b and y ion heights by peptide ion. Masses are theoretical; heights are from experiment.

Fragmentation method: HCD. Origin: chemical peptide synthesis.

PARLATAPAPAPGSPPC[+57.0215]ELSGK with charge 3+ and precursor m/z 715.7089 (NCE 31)
147.113/5% <y1>; 169.097/18% <b2>; 204.134/4% <y2>; 291.166/6% <y3>; 341.206/8% <b7^2+>; 389.732/21% <b8^2+>; 395.692/3% <y7^2+>; 404.250/3% <y4>;
425.251/22% <b9^2+>; 444.218/31% <y8^2+>; 473.777/24% <b10^2+>; 487.734/4% <y9^2+>; 509.296/10% <b11^2+>; 564.771/100% <y11^2+>; 600.290/3% <y12^2+>; 610.367/3% <b6>;
648.816/12% <y13^2+>; 681.404/32% <b7>; 693.324/4% <y6>; 732.861/2% <y15^2+>; 778.457/3% <b8>; 790.376/16% <y7>; 849.494/92% <b9>; 887.429/55% <y8>;
974.461/12% <y9>; 1017.584/52% <b11>; 1031.483/16% <y10>; 1128.535/68% <y11>; 1199.573/6% <y12>; 1258.690/2% <b14>; 1296.625/7% <y13>; 1367.662/2% <y14>

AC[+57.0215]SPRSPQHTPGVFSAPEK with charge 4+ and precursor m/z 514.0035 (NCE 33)
147.113/27% <y1>; 187.108/7% <y3^2+>; 232.075/22% <b2>; 276.155/5% <y2>; 319.107/5% <b3>; 339.676/5% <y6^2+>; 373.208/100% <y3>; 444.245/30% <y4>;
466.248/30% <y9^2+>; 511.235/19% <b9^2+>; 531.277/69% <y5>; 561.759/46% <b10^2+>; 607.980/8% <y17^3+>; 638.796/54% <b12^2+>; 661.323/9% <y18^3+>; 678.346/41% <y6>;
688.330/40% <b13^2+>; 761.865/11% <b14^2+>; 777.414/6% <y7>; 805.381/5% <b15^2+>; 834.436/14% <y8>; 884.404/20% <b8>; 931.488/54% <y9>; 1021.463/7% <b9>;
1122.511/10% <b10>

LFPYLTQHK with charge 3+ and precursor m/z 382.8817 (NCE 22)
147.113/2% <y1>; 257.143/1% <y4^2+>; 261.160/9% <b2>; 284.172/2% <y2>; 313.685/1% <y5^2+>; 358.213/1% <b3>; 395.216/3% <y6^2+>; 412.230/1% <y3>;
443.743/100% <y7^2+>; 513.278/6% <y4>; 517.277/10% <y8^2+>; 521.276/1% <b4>; 626.362/10% <y5>; 634.360/1% <b5>; 789.425/7% <y6>; 886.478/1% <y7>

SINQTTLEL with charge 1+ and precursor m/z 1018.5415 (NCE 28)
201.123/26% <b2>; 261.145/10% <y2>; 315.166/41% <b3>; 374.229/8% <y3>; 443.225/75% <b4>; 475.276/10% <y4>; 544.273/100% <b5>; 576.324/16% <y5>;
645.320/45% <b6>; 704.383/24% <y6>; 758.404/41% <b7>; 818.425/8% <y7>; 887.447/38% <b8>

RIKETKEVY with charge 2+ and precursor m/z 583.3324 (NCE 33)
182.081/12% <y1>; 270.192/2% <b2>; 281.150/14% <y2>; 378.740/24% <b6^2+>; 398.287/3% <b3>; 443.261/58% <b7^2+>; 492.795/100% <b8^2+>; 527.330/7% <b4>;
538.287/2% <y4>; 628.378/6% <b5>; 756.473/24% <b6>; 885.515/25% <b7>